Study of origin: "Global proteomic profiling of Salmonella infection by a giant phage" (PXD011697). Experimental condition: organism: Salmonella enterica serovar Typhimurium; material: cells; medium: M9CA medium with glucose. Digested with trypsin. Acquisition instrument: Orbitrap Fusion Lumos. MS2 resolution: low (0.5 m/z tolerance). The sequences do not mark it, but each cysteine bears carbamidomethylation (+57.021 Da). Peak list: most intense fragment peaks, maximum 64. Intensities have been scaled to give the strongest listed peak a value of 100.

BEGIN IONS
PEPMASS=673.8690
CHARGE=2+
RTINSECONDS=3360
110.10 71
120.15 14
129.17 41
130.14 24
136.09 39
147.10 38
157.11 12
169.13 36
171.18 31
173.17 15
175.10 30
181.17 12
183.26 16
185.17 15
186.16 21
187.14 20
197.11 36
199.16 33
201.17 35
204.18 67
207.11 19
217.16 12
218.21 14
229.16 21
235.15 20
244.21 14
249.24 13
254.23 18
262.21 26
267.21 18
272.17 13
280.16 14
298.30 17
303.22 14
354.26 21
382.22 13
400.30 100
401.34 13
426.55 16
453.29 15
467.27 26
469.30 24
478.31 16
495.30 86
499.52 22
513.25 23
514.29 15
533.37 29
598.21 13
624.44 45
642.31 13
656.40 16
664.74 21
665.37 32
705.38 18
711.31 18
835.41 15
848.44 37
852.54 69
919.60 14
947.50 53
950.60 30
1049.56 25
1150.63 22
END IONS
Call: DLEHPIE(me)VPVGK - 0.90
Modified residues: methylation on E7
Monoisotopic mass: 1345.7242 Da
Error: -0.5 ppm
Share of listed intensity explained: 44%
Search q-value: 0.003
Assigned peaks: 147.10 = y1; 204.18 = y2; 303.22 = y3; 400.30 = y4; 642.31 = y6; 852.54 = y8; 229.16 = b2; 705.38 = b6; 848.44 = b7; 947.50 = b8; 129.17 = y1-H2O; 186.16 = y2-H2O; 382.22 = y4-H2O; 201.17 = a2; 467.27 = a4; 495.30 = b4 or y9^2+; 664.74 = parent-H2O^2+; 110.10 = imm. H; 401.34 = y4 isotope